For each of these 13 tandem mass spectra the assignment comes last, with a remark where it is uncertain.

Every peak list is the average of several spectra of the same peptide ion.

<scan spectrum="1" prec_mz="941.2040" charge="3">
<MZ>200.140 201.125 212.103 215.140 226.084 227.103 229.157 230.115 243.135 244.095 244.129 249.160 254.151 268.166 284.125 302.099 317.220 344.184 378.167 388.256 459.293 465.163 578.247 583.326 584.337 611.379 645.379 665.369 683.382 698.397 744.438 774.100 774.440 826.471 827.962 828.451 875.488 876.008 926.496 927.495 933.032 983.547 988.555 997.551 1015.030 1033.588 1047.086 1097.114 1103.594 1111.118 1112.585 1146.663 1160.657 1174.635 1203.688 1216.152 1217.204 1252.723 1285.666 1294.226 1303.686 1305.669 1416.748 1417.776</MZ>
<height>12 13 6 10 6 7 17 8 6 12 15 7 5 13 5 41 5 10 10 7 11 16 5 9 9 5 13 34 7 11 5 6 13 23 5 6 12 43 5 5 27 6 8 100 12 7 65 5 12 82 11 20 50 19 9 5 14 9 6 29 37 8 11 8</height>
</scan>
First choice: LIDRPIRPLFPEGFVNEVQVIATVV (90%)
Mods: none
Fragment annotation: 201.125 -> int(TV), 226.084 -> int(NE-H2O), 227.103 -> int(PE), 244.095 -> int(NE), 284.125 -> int(PEG), 611.379 -> b10++, 744.438 -> b13-NH3++, 826.471 -> b14++, 876.008 -> b15++, 933.032 -> b16++, 988.555 -> b17-H2O++, 997.551 -> b17++, 1047.086 -> b18++, 1111.118 -> b19++, 1160.657 -> b20++, 1217.204 -> b21++, 1252.723 -> b22++, 1294.226 -> b23-H2O++

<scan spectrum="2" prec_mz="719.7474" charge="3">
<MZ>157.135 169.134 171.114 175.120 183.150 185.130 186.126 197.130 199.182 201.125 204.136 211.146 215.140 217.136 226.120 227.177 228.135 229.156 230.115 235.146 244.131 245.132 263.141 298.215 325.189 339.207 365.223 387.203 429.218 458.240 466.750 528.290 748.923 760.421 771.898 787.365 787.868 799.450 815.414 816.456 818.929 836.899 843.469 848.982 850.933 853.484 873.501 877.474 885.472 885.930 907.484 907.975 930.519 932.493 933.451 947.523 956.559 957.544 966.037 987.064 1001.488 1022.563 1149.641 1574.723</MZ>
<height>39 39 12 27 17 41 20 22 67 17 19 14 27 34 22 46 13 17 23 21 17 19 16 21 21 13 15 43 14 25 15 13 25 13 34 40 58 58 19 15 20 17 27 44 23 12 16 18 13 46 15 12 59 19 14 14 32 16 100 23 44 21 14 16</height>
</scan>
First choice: LIAYVTGVQNVRDVIPFPR (90%)
Mods: none
Fragment annotation: 175.120 -> y1, 199.182 -> a2, 227.177 -> b2, 298.215 -> b3, 748.923 -> y13++, 799.450 -> y14++, 843.469 -> y7, 848.982 -> y15++, 930.519 -> y16++, 966.037 -> y17++

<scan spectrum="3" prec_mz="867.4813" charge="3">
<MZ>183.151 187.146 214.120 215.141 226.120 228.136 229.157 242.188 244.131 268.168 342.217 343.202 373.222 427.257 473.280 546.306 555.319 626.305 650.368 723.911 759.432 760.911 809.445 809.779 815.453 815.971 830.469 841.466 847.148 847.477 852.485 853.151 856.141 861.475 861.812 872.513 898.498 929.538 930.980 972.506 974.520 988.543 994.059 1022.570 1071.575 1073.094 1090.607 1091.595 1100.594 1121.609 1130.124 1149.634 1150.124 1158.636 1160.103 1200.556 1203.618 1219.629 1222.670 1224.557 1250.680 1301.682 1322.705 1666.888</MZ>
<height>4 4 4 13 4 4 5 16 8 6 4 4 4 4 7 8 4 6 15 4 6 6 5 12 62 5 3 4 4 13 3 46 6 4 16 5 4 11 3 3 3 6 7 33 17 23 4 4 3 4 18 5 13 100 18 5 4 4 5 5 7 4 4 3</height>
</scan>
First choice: LIDGRESVGFLVTIKELLEDPTR (60%); alternatively none of these (40%)
Fragment annotation: 373.222 -> y3, 555.319 -> b5, 861.475 -> parent-H2O+++, 861.812 -> parent-NH3+++, 972.506 -> y8, 1100.594 -> y9, 1121.609 -> y20-NH3++, 1130.124 -> y20++

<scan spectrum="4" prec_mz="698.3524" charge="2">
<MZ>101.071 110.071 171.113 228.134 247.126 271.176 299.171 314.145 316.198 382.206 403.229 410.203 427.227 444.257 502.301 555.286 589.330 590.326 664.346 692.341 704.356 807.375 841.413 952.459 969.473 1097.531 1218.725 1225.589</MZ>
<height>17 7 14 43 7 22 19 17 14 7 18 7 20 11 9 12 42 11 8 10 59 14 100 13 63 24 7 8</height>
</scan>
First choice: LGGAQQHDSVRLD (99%)
Mods: none
Fragment annotation: 101.071 -> immonium Q, 110.071 -> immonium H, 171.113 -> b2, 228.134 -> b3, 247.126 -> y2, 271.176 -> a4, 299.171 -> b4, 314.145 -> int(GGAQ), 403.229 -> y3, 410.203 -> b5-NH3, 427.227 -> b5, 502.301 -> y4, 555.286 -> b6, 589.330 -> y5, 590.326 -> y5 13C, 664.346 -> a7, 692.341 -> b7, 704.356 -> y6, 807.375 -> b8, 841.413 -> y7, 969.473 -> y8, 1097.531 -> y9, 1225.589 -> y11

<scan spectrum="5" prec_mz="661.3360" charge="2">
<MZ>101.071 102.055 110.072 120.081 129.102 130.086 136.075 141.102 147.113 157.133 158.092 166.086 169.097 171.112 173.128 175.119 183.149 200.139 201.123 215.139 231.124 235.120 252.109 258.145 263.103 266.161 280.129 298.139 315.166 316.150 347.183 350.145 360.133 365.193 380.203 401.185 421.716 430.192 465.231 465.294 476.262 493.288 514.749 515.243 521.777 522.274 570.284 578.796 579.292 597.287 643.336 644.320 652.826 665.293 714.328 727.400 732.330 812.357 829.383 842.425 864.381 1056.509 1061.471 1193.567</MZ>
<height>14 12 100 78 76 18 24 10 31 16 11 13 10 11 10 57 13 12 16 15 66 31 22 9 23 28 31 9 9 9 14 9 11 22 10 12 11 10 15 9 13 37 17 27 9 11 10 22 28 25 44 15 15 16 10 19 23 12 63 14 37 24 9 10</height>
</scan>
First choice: KHNLPHN(deam)SLNF (99%)
Mods: deamidation on N7
Fragment annotation: 110.072 -> immonium H, 120.081 -> immonium F, 166.086 -> y1, 173.128 -> int(SL-CO), 201.123 -> int(SL), 235.120 -> int(PH), 252.109 -> int(HN), 263.103 -> y2-NH3, 266.161 -> b2, 280.129 -> y2, 298.139 -> int(N(deam)SL-H2O), 315.166 -> int(SLN), 316.150 -> int(N(deam)SL), 350.145 -> int(PHN(deam)), 365.193 -> int(HNL), 380.203 -> b3, 421.716 -> b7++, 430.192 -> int(N(deam)SLN), 465.231 -> b8++, 465.294 -> a4, 476.262 -> b4-NH3, 493.288 -> b4, 521.777 -> b9++, 522.274 -> b9++ 13C, 570.284 -> b10-NH3++, 578.796 -> b10++, 579.292 -> b10++ 13C, 597.287 -> y10++, 652.826 -> parent-NH3++, 727.400 -> b6, 732.330 -> y6, 812.357 -> y7-NH3, 829.383 -> y7, 842.425 -> b7, 1056.509 -> y9, 1193.567 -> y10

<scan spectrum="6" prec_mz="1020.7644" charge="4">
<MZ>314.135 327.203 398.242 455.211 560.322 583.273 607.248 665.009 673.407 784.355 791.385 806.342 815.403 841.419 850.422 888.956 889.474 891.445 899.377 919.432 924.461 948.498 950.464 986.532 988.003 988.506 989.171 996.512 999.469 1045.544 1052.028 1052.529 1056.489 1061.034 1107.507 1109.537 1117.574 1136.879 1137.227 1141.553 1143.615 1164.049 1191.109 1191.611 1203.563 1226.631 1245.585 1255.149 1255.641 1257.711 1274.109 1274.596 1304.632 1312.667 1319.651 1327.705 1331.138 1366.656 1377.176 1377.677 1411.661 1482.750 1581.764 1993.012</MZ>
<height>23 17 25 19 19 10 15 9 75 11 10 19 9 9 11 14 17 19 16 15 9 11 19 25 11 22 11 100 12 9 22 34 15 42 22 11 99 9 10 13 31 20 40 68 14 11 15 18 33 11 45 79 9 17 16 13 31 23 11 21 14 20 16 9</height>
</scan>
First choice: KNVFALPTDMPIEDGAFIEPITVGLHAFHLAQGC(cam)ENK (99%)
Mods: carbamidomethylation on C34
Fragment annotation: 314.135 -> int(PTD), 455.211 -> int(PIED), 560.322 -> b5, 583.273 -> int(PIEDGA), 607.248 -> y5, 673.407 -> b6, 791.385 -> y14++, 806.342 -> y7, 841.419 -> b16-H2O++, 850.422 -> b16++, 891.445 -> y16++, 919.432 -> y8, 986.532 -> b9, 988.003 -> y18-NH3++, 988.506 -> y27+++, 996.512 -> y18++, 1052.028 -> y19-H2O++, 1052.529 -> y19-NH3++, 1056.489 -> y9, 1061.034 -> y19++, 1117.574 -> b10, 1191.109 -> y21++, 1191.611 -> b22-H2O++, 1203.563 -> y10, 1226.631 -> y22++, 1255.149 -> y23++, 1255.641 -> y23++ 13C, 1274.596 -> y11, 1312.667 -> y24++, 1327.705 -> b12, 1377.176 -> y25++, 1377.677 -> y25++ 13C, 1411.661 -> y12, 1581.764 -> y14

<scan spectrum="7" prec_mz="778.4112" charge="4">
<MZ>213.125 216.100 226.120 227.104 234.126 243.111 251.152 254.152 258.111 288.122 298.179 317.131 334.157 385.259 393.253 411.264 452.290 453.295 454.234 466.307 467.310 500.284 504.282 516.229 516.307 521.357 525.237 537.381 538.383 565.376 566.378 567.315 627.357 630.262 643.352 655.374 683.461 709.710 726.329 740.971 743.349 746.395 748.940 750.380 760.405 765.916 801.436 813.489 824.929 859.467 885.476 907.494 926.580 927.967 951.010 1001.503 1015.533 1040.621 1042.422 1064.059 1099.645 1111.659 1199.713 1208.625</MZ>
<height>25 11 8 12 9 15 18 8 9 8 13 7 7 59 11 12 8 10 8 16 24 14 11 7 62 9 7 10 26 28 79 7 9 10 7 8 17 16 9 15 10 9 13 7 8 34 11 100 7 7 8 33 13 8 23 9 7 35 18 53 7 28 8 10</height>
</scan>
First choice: LALSEALASQPESPSVPIHNQIRGDDPLR (90%)
Mods: none
Fragment annotation: 288.122 -> int(SEA), 500.284 -> y4, 567.315 -> b6-H2O, 709.710 -> y19+++, 765.916 -> y13++, 907.494 -> y16++, 951.010 -> y17++, 1015.533 -> y18++, 1064.059 -> y19++

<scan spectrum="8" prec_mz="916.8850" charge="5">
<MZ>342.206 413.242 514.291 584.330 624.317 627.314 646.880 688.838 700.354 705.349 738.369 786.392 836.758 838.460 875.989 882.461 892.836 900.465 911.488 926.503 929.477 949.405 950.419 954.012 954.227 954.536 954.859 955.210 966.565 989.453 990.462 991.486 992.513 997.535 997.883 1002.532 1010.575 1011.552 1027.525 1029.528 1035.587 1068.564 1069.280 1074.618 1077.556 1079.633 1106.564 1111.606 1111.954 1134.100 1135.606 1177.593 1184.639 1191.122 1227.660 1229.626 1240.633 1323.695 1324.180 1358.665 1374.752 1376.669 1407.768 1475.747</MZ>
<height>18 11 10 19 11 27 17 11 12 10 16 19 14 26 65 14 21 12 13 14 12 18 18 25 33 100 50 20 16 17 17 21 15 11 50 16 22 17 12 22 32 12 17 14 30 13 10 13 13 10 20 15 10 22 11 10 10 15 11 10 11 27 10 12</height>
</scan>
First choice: LDIATGETVEFAEVLMIAN(deam)GEEVKIGVPFVDGGVIKAEVVAHGR (90%)
Mods: deamidation on N19
Fragment annotation: 342.206 -> b3, 413.242 -> b4, 514.291 -> b5, 584.330 -> y17+++, 646.880 -> y13++, 700.354 -> b7, 838.460 -> y8, 875.989 -> y17++, 882.461 -> b9-H2O, 900.465 -> b9, 954.012 -> y19++, 954.536 -> y28+++, 954.859 -> y28+++ 13C, 966.565 -> y9, 1010.575 -> y20++, 1029.528 -> b10, 1074.618 -> y21++, 1079.633 -> y10, 1111.954 -> y32+++, 1135.606 -> y33+++, 1184.639 -> y34+++, 1227.660 -> y35+++, 1229.626 -> b12-H2O, 1358.665 -> b13-H2O, 1374.752 -> y27++, 1376.669 -> b13, 1407.768 -> y14, 1475.747 -> b14

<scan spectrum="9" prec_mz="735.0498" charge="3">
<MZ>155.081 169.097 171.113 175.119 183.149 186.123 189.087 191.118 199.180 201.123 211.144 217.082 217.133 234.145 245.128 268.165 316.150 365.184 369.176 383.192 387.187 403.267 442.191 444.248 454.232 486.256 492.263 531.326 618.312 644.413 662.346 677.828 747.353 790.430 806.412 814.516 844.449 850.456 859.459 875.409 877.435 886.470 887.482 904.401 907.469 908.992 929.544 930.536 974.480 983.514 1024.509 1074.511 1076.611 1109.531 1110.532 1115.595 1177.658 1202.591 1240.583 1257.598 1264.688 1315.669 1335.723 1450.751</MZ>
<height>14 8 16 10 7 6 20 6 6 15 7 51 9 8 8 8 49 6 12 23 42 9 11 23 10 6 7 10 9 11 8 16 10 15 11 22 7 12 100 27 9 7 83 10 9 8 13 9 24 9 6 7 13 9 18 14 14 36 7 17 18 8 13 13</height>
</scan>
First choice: KIN(deam)MMEQVLDIPSQEVISK (50%); alternatively KINMMEQ(deam)VLDIPSQEVISK (10%); alternatively none of these (40%)
These differ only in where the modification sits.
Fragment annotation (best match): 234.145 -> y2, 444.248 -> y8++, 790.430 -> y7, 887.482 -> y8, 1115.595 -> y10

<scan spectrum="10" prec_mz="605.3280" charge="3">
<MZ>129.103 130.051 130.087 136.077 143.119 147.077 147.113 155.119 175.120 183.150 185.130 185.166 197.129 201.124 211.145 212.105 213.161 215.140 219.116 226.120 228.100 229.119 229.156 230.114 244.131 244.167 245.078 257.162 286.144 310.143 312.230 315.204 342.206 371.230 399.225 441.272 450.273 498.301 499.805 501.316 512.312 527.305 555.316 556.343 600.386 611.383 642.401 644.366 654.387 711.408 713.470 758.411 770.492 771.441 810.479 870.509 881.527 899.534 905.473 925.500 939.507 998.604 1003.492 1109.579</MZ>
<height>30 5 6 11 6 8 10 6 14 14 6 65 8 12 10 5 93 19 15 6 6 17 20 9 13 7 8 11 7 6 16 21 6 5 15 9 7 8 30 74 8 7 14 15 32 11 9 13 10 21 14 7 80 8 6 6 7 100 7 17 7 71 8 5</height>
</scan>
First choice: LASGAISFEQVGPELPAK (90%)
Mods: none
Fragment annotation: 129.103 -> y1-H2O, 130.087 -> y1-NH3, 147.113 -> y1, 185.130 -> b2, 201.124 -> y2-NH3, 244.167 -> a3, 315.204 -> y3, 654.387 -> y6, 711.408 -> y7, 810.479 -> y8

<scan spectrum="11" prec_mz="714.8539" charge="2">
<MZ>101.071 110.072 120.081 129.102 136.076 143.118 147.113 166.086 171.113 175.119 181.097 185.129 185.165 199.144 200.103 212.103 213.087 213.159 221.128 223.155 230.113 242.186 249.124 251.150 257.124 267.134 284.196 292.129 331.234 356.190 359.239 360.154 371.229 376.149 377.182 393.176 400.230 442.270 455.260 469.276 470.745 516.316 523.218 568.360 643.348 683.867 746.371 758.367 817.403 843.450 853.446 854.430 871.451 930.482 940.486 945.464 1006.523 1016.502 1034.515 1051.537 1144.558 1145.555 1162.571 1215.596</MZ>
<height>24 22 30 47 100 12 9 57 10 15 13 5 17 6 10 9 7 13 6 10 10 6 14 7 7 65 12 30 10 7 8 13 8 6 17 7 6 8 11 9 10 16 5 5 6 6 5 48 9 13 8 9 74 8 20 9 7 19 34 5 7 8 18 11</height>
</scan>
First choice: KLEASNDIYQTF (99%)
Mods: none
Fragment annotation: 101.071 -> immonium Q, 120.081 -> immonium F, 136.076 -> immonium Y, 166.086 -> y1, 212.103 -> int(QT-H2O), 230.113 -> int(QT), 242.186 -> b2, 249.124 -> y2-H2O, 267.134 -> y2, 292.129 -> int(YQ), 371.229 -> b3, 377.182 -> y3-H2O, 393.176 -> int(YQT), 442.270 -> b4, 758.367 -> b7, 843.450 -> a8, 853.446 -> b8-H2O, 854.430 -> b8-NH3, 871.451 -> b8, 1006.523 -> a9, 1016.502 -> b9-H2O, 1034.515 -> b9, 1144.558 -> b10-H2O, 1145.555 -> b10-NH3, 1162.571 -> b10

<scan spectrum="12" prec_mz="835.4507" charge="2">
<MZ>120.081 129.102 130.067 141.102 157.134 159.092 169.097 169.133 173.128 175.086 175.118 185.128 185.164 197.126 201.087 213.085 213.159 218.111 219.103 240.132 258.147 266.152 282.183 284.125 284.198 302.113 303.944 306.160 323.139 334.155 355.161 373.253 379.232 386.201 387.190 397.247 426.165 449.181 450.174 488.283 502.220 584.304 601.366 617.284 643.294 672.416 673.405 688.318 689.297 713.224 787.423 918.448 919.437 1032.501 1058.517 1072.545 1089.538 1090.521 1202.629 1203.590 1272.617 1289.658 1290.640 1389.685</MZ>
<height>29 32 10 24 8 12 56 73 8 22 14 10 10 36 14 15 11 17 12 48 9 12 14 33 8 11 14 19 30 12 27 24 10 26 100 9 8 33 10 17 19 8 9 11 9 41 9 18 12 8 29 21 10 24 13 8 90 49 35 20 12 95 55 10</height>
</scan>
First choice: LAPVSLGNMDAIDVVR (99%)
Mods: none
Fragment annotation: 157.134 -> a2, 175.118 -> y1, 185.128 -> b2, 240.132 -> int(SLG-H2O), 258.147 -> int(SLG), 282.183 -> b3, 373.253 -> y3, 397.247 -> int(PVSL), 488.283 -> y4, 601.366 -> y5, 672.416 -> y6, 787.423 -> y7, 918.448 -> y8, 919.437 -> y8 13C, 1032.501 -> y9, 1072.545 -> y10-NH3, 1089.538 -> y10, 1202.629 -> y11, 1272.617 -> y12-NH3, 1289.658 -> y12, 1290.640 -> y12 13C

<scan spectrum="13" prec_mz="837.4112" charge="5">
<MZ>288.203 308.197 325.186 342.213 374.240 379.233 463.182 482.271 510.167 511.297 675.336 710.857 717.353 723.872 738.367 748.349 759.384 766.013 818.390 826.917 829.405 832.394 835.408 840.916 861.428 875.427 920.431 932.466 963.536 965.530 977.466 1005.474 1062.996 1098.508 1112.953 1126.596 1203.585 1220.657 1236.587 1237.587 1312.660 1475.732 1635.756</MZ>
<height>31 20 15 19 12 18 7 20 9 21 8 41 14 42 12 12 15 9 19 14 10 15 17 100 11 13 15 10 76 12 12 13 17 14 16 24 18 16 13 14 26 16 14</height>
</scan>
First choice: KVNPYDKIDFEAPYPPLAN(deam)GGFIC(cam)YGEYPNIQHNLK (99%)
Mods: deamidation on N19 and carbamidomethylation on C24
Fragment annotation: 308.197 -> int(PPL), 325.186 -> b3-NH3, 342.213 -> b3, 374.240 -> y3, 379.233 -> int(PPLA), 463.182 -> int(DFEA), 482.271 -> y8++, 510.167 -> int(C(cam)YGE), 511.297 -> y4, 675.336 -> b11++, 710.857 -> b12++, 717.353 -> b6, 738.367 -> y12++, 759.384 -> b13++, 818.390 -> y13++, 832.394 -> b14-NH3++, 840.916 -> b14++, 963.536 -> y8, 1005.474 -> y17++, 1062.996 -> y18++, 1098.508 -> y19++, 1126.596 -> y9, 1203.585 -> y21++, 1312.660 -> y11, 1475.732 -> y12, 1635.756 -> y13

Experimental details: Taxon: Escherichia coli. The peptide ions were fragmented by HCD.